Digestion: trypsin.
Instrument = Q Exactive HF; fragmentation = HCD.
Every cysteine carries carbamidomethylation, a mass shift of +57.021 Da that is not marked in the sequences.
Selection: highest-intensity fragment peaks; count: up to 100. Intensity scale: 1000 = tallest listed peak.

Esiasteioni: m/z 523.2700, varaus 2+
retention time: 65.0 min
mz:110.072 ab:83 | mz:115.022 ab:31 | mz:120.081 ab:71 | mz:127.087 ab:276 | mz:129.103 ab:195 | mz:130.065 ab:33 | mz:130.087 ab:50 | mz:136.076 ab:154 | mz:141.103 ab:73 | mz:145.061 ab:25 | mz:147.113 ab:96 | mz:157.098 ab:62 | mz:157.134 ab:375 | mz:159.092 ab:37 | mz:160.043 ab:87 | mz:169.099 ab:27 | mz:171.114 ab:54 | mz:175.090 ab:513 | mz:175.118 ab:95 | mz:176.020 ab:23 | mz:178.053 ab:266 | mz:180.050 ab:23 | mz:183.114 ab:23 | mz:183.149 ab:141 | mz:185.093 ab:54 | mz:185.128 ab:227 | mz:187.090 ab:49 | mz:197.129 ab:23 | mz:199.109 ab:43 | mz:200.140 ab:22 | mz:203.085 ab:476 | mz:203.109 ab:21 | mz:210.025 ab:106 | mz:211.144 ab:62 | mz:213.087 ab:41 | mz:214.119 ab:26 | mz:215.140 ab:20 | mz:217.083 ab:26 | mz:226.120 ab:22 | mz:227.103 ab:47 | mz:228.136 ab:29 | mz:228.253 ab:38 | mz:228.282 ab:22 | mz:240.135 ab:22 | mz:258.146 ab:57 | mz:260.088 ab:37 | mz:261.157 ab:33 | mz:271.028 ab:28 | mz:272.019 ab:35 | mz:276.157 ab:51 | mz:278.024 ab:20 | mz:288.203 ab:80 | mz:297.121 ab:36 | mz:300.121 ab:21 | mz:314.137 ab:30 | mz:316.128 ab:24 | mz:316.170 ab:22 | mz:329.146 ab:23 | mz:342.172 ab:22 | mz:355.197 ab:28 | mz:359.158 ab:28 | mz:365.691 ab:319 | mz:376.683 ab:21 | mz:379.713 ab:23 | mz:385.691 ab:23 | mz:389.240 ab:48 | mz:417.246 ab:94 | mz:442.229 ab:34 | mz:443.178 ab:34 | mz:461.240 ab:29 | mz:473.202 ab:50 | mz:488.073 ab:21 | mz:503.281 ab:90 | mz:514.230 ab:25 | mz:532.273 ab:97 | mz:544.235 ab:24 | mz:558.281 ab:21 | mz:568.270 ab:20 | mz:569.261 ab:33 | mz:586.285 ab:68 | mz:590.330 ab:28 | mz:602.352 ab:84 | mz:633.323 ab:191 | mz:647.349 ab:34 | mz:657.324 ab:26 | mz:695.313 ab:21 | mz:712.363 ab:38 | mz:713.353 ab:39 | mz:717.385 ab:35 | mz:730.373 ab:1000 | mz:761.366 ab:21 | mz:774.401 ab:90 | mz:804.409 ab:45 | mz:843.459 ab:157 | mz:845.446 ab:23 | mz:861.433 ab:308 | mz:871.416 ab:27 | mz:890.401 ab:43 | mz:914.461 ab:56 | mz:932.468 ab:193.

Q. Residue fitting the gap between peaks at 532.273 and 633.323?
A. Observed difference: 101.050. Matching residue: threonine (T). Residue mass: 101.048.

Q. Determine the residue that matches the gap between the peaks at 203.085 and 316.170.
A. A gap of 113.085 fits leucine or isoleucine (L/I), residue mass 113.084.

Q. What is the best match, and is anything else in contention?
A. {"AMLPTDELR": 0.99}

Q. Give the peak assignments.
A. 175.090 a2, 175.118 y1, 203.085 b2, 288.203 y2, 314.137 int. PTD, 316.170 b3, 365.691 y6++, 417.246 y3, 443.178 int. PTDE, 532.273 y4, 633.323 y5, 712.363 y6-H2O, 713.353 y6-NH3, 730.373 y6, 843.459 y7, 871.416 b8